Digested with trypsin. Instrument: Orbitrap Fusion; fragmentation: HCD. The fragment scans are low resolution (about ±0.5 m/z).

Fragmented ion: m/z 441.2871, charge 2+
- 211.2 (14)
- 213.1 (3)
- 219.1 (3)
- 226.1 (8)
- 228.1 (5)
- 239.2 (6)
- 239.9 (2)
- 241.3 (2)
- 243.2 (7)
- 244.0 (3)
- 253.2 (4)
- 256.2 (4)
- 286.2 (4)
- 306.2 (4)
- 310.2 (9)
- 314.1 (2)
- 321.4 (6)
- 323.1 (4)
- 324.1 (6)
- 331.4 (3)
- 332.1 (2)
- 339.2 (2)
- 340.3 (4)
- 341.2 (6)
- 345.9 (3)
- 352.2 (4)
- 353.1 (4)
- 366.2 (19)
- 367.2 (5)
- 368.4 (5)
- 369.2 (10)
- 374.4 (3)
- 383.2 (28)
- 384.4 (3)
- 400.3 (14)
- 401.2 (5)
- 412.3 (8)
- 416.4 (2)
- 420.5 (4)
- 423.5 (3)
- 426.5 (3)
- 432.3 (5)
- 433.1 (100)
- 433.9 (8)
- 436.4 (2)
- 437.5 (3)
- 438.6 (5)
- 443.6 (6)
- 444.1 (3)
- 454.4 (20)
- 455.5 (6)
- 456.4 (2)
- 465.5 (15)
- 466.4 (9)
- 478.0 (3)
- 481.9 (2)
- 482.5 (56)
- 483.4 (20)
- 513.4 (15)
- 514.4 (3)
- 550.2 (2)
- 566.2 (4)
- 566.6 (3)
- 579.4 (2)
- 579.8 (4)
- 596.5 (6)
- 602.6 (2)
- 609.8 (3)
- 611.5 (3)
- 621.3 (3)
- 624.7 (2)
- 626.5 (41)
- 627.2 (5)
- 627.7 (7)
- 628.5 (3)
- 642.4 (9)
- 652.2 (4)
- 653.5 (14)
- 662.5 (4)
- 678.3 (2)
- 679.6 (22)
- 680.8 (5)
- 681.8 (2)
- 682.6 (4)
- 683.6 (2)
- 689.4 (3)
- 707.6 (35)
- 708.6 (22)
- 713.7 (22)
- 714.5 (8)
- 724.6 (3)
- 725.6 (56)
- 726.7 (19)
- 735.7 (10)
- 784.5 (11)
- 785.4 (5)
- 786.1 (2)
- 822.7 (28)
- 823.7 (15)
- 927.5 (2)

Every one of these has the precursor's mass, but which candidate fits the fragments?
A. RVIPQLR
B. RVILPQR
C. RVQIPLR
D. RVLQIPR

It is B, RVILPQR. Number of matched b and y ions: 9 for A, 11 for B, 6 for C and 7 for D.

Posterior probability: 0.99
Peak assignments: 400.3 is y3; 513.4 is y4; 626.5 is y5; 725.6 is y6; 369.2 is b3; 482.5 is b4; 579.4 is b5; 707.6 is b6; 286.2 is y2-NH3; 383.2 is y3-NH3; 239.2 is b2-NH3; 465.5 is b4-NH3; 454.4 is a4; 679.6 is a6; 384.4 is y3-NH3 13C; 401.2 is y3 13C; 483.4 is b4 13C; 514.4 is y4 13C; 726.7 is y6 13C